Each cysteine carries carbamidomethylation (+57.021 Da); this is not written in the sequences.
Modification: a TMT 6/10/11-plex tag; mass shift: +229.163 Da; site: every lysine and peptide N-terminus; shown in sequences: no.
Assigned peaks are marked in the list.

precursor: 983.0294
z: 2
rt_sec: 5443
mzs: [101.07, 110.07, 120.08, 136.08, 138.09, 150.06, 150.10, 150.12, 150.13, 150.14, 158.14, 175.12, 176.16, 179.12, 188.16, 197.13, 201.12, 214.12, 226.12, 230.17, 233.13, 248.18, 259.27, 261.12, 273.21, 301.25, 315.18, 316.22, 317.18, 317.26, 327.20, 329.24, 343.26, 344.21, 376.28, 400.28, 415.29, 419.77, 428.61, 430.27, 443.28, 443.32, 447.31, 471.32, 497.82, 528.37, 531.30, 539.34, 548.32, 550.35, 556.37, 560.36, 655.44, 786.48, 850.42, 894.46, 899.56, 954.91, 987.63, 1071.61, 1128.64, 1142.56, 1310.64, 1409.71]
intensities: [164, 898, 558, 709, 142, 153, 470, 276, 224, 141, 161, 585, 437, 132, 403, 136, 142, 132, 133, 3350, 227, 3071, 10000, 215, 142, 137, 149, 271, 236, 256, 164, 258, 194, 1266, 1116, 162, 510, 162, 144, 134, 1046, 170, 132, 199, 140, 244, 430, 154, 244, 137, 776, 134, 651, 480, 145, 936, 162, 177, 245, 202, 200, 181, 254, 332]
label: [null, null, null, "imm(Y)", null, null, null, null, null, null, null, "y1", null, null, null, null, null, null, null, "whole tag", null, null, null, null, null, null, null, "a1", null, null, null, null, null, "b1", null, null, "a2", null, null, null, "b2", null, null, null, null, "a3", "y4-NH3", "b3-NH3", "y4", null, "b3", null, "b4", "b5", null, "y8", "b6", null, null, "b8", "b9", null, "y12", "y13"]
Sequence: NVIVMIGDGMGTPYIR
Assignment confidence: near certain
PTMs: only the fixed ones
Formula: C84[13C]4H146N21[15N]O24S2
Monoisotopic mass: 1964.0426 Da
Share of listed intensity explained: 36%
Cleavages seen: 10 of 15
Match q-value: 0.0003
Protein: Alkaline phosphatase 4 (phoA, P19406)
Organism: Bacillus subtilis

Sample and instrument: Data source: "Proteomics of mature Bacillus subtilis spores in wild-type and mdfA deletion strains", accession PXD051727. Origin (species): Bacillus subtilis PY79. Experimental condition: strain: PY79; material: mature spores; extract: high pH reversed-phase peptide fraction; fraction: 6. Digest: trypsin. Acquisition instrument: Orbitrap Fusion.